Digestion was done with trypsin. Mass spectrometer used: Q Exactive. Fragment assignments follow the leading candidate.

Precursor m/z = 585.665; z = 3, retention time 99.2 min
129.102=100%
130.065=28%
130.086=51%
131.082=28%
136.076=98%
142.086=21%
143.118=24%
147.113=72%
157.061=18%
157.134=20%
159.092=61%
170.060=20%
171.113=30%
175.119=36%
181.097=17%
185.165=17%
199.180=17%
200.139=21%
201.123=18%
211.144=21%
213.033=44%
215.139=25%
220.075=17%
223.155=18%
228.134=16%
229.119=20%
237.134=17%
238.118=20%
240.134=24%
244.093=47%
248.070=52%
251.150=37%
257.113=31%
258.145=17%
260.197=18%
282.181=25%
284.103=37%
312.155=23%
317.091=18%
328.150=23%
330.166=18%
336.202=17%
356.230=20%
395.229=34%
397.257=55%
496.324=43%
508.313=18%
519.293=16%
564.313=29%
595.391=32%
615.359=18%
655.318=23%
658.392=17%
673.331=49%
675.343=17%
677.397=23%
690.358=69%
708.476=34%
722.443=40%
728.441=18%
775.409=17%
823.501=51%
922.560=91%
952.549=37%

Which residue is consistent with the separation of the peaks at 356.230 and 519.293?
Measured gap 163.063 versus residue mass 163.063: a match to tyrosine (Y).

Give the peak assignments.
129.10 y_1-H2O | 130.09 y_1-NH3 | 136.08 imm Y | 147.11 y_1 | 260.20 y_2 | 336.20 int. VVH | 356.23 b_3 | 397.26 y_3 | 496.32 y_4 | 519.29 b_4 | 595.39 y_5 | 673.33 b_6-NH3 | 690.36 b_6 | 708.48 y_6 | 823.50 y_7 | 952.55 y_8

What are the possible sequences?
  KNIYGNIEDLVVHIK (confidence 99%)
Probably co-isolated: SC(+57.02)SLTLLTFK, charge 2, m/z 585.32; its peaks: 248.07 b_2 | 395.23 y_3 | 508.31 y_4 | 722.44 y_6 | 922.56 y_8